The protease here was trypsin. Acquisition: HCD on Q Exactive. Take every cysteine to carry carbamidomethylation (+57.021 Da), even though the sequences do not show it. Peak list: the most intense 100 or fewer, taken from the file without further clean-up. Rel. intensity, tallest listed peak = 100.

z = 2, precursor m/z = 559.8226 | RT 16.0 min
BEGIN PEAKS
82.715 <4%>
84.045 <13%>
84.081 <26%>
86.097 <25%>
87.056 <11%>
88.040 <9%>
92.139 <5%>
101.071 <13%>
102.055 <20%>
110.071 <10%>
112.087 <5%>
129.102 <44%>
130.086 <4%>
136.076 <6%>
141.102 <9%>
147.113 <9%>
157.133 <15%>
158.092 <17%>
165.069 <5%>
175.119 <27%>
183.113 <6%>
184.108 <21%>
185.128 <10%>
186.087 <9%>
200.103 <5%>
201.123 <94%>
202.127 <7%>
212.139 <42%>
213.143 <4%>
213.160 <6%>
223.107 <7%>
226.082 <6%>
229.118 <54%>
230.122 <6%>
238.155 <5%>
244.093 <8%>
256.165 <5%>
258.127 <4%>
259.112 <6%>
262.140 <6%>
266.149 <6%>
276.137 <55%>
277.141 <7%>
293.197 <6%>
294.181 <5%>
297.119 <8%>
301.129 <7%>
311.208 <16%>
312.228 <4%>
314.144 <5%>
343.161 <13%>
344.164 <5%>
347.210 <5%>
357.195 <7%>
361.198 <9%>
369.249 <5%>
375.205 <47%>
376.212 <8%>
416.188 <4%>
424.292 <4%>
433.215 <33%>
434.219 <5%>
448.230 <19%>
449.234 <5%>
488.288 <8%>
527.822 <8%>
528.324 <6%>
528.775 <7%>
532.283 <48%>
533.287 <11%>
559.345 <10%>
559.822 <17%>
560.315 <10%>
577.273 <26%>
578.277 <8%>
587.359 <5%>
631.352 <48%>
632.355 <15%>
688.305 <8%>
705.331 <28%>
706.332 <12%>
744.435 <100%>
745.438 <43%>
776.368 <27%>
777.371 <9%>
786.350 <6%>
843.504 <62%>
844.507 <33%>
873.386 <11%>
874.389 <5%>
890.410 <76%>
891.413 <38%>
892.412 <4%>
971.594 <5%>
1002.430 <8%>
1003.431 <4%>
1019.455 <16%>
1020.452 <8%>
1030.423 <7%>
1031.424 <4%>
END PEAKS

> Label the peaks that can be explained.
ion	m/z
y(1) +R	175.119
y(5)	433.215
y(6) +V	532.283
y(7) +V	631.352
y(8) +L	744.435
y(9) +V	843.504
y(10) +K	971.594
b(2) +M[Oxidation]K	276.137
b(3) +V	375.205
b(4) +L	488.288
b(5) +V	587.359
b(5)^2	294.181
y(1)-NH3	158.092
y(5)-NH3	416.188
b(2)-CH4SO	212.139
b(2)-H2O	258.127
b(2)-NH3	259.112
b(3)-CH4SO	311.208
b(3)-H2O	357.195
b(4)-CH4SO	424.292
a(3)	347.210
precursor-CH4SO^2	527.822
precursor^2	559.822
internal VVG	256.165
internal VLV	312.228
internal LVVG	369.249
Imm-K-NH3	84.081
Imm-L/I	86.097
Imm-R-NH3	112.087
b(2)-CH4SO+i	213.143
b(2)+i	277.141
b(3)+i	376.212
y(5)+i	434.219
precursor-CH4SO^2+i	528.324
y(6)+i	533.287
y(7)+i	632.355
y(8)+i	745.438
y(9)+i	844.507

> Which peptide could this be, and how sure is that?
M[Oxidation]KVLVVGSGGR (99%)